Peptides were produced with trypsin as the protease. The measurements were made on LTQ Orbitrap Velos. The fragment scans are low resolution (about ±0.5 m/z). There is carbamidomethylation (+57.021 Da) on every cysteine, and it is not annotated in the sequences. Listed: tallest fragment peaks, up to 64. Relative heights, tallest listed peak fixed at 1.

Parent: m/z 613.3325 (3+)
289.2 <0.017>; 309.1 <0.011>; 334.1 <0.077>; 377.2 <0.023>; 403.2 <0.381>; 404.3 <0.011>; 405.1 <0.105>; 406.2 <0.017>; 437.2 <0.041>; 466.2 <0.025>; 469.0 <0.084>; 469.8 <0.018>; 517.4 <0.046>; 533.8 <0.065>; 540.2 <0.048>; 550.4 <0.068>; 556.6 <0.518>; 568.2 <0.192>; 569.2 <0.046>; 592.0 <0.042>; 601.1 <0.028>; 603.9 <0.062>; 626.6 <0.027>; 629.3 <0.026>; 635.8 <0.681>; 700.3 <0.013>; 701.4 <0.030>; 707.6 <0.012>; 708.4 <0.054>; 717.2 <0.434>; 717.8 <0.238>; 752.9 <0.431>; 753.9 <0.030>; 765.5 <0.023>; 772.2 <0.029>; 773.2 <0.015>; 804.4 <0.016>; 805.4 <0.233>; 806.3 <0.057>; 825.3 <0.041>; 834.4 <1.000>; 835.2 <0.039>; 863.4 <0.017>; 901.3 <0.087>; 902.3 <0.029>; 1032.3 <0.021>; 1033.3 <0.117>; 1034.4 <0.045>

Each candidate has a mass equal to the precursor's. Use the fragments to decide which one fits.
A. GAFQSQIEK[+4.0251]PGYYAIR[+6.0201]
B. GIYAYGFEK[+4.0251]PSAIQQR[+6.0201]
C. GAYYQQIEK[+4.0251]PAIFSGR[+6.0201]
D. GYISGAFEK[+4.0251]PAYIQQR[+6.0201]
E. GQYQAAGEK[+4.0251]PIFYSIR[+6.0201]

B

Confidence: high, 99%
Fragment assignments: 309.1 is y2+; 437.2 is y3+; 805.4 is y7+; 403.2 is y7++; 469.0 is y8++; 533.8 is y9++; 635.8 is y11++; 717.2 is y12++; 752.9 is y13++; 834.4 is y14++; 556.6 is y14+++; 334.1 is b3+; 405.1 is b4+; 568.2 is b5+; 772.2 is b7+; 901.3 is b8+; 1033.3 is b9+; 517.4 is b9++; 701.4 is b13++; 765.5 is b14++; 825.3 is y14-H2O++; 540.2 is a5+; 406.2 is b4+ M+1; 569.2 is b5+ M+1; 773.2 is b7+ M+1; 806.3 is y7+ M+1; 902.3 is b8+ M+1; 1034.4 is b9+ M+1